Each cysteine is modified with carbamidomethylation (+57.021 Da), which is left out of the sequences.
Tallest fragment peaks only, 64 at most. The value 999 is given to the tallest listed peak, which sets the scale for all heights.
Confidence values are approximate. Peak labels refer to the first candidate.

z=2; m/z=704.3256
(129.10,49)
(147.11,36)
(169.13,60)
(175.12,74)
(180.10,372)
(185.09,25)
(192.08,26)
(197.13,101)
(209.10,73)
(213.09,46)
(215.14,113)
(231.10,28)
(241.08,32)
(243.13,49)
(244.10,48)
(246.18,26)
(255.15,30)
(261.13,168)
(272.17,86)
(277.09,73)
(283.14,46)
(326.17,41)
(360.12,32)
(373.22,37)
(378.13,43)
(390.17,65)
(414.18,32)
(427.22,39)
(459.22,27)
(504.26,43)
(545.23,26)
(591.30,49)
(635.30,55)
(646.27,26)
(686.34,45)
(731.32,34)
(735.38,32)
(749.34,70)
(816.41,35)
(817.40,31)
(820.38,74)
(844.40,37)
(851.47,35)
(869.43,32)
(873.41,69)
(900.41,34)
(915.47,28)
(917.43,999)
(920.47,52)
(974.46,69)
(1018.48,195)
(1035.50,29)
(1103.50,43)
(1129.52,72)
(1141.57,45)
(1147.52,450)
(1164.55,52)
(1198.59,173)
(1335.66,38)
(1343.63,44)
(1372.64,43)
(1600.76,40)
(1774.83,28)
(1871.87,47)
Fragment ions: y1 +R = 175.12; y2 +P = 272.17; y3 +T = 373.22; y4 +M = 504.26; y5 +M = 635.30; y6 +N = 749.34; y7 +A = 820.38; y8 +P = 917.43; y8^2 = 459.22; y9 +T = 1018.48; y10 +E = 1147.52; b2 +LM[Oxidation] = 261.13; b3 +E = 390.17; y2-NH3 = 255.15; y8-NH3 = 900.41; y10-H2O = 1129.52; b2-CH4SO = 197.13; b3-CH4SO = 326.17; b4-CH4SO = 427.22; int ET-H2O = 213.09; int ET = 231.10; int M[Oxidation]E = 277.09; int PAN = 283.14; int M[Oxidation]ET-H2O = 360.12; int M[Oxidation]ET = 378.13; int PANM = 414.18; int PANMMT = 646.27
Candidates, best first:
#1 LM[Oxidation]ETPANMMTPR, probability 0.99
Molecular formula: C57H98N16O19S3; Error: +0.7 ppm; Explained intensity: 59%; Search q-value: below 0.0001; Observed mass: 1406.637 Da; Residues the ladder does not order: L1-M2

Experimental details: Sample details: organism: Cuerna striata; material: spermatostyles (pooled from several males); extract: SDS-PAGE gel slice, in-gel tryptic digest; fraction: gel slice 2. The protease used was trypsin. The measurements were made on Orbitrap Fusion Lumos.